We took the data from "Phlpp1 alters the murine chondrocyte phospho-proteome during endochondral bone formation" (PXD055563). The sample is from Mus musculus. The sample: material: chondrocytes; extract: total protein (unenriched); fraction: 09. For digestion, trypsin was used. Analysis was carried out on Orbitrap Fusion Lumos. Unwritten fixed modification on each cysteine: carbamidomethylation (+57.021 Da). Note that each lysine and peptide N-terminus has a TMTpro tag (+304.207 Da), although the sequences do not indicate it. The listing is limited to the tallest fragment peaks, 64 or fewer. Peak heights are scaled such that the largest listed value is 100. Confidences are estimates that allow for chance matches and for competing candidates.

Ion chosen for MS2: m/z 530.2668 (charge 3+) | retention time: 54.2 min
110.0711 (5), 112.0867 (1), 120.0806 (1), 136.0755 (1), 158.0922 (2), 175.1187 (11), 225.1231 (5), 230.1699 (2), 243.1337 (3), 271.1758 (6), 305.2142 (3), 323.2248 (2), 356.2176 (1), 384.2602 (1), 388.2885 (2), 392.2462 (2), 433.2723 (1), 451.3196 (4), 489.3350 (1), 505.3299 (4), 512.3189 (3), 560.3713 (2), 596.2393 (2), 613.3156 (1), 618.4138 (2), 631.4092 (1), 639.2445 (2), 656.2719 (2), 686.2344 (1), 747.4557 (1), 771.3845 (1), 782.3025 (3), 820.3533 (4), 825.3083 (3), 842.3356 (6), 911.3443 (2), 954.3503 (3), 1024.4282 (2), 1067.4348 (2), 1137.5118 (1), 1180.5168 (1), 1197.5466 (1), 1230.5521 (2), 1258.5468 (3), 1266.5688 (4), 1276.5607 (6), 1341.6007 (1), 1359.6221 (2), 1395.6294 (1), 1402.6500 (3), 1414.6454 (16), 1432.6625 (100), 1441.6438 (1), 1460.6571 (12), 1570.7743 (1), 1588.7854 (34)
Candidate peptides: {"SLLEGEGSSGGGGR with a sodium ion in place of a proton (+21.982 Da); the site is not settled": 0.40}
Marked peaks:
mz,ion
112.0867,imm. R-NH3
158.0922,y1-NH3
175.1187,y1
305.2142,whole tag
392.2462,b1
505.3299,b2
618.4138,b3
747.4557,b4
825.3083,y10-NH3
842.3356,y10
954.3503,y11-NH3
1067.4348,y12-NH3
1180.5168,y13-NH3
1197.5466,y13
1588.7854,prec